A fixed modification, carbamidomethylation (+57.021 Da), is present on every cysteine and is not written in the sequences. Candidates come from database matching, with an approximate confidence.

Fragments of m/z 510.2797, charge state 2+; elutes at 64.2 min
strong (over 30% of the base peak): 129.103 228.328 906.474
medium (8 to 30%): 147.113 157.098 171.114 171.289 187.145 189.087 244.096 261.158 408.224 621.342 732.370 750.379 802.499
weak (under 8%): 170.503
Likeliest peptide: LGVENVFNK (firm, 99%)
Precursor error: +0.1 ppm
Share of listed intensity explained: 60%
Stretches of unproven order: N5-V6
Interpreted peaks: {"906.474": "y8", "129.103": "y1-H2O", "621.342": "y5", "147.113": "y1", "750.379": "y6", "171.114": "b2", "408.224": "y3", "261.158": "y2", "244.096": "internal EN", "732.370": "y6-H2O", "157.098": "internal GV"}

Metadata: The sample was sourced from Kingella kingae PYKK081. Protein cleavage by trypsin. The mass spectrometer used for acquisition was Orbitrap Exploris 480.